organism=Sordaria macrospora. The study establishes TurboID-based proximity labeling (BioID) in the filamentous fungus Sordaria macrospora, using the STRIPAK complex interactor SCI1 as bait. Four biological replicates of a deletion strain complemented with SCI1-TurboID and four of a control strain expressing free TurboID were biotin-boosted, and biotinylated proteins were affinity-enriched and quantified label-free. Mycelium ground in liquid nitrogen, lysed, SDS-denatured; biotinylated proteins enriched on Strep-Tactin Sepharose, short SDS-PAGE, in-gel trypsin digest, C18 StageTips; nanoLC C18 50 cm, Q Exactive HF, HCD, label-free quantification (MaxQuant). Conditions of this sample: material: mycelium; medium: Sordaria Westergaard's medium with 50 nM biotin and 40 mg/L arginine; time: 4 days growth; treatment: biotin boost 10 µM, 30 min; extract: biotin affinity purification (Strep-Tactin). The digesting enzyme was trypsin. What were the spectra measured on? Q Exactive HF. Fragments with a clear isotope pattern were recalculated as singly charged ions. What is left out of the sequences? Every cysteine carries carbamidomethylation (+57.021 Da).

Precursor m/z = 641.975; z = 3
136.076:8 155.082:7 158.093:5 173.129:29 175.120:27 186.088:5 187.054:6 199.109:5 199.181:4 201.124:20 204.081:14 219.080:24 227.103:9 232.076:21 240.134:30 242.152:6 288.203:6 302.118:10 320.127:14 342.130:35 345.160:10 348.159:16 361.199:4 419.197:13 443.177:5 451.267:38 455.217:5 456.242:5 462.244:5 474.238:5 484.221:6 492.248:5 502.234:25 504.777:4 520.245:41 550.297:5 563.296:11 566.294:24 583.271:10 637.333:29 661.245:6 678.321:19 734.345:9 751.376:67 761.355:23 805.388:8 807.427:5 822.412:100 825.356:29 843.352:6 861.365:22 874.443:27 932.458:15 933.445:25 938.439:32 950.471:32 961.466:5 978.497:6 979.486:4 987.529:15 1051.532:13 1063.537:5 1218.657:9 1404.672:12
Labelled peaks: 136.076 imm Y, 158.093 y1-NH3, 173.129 a2, 175.120 y1, 186.088 int(AN), 199.109 int(TP), 201.124 b2, 219.080 int(M[+15.9949]A), 227.103 int(PE), 242.152 int(LQ), 288.203 y2, 302.118 int(M[+15.9949]AT-H2O), 320.127 int(M[+15.9949]AT), 342.130 int(PED), 348.159 b3, 419.197 b4, 443.177 int(TPED), 451.267 y3, 455.217 int(PEDL), 492.248 a5, 502.234 b5-H2O, 520.245 b5, 566.294 y4, 583.271 int(PEDLQ), 637.333 y5, 734.345 y6-NH3, 751.376 y6, 805.388 y7-NH3, 822.412 y7, 843.352 b8-H2O, 861.365 b8, 932.458 y8-H2O, 933.445 y8-NH3, 950.471 y8, 1404.672 y12
Top hit: TVM[+15.9949]ATPEDLQANADYIR
Estimated probability: 99%
Theoretical neutral mass: 1922.9044 Da | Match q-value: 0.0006 | Peptide ends: one end was not made by the enzyme | Stretches of unproven order: T1-V2, P6-D8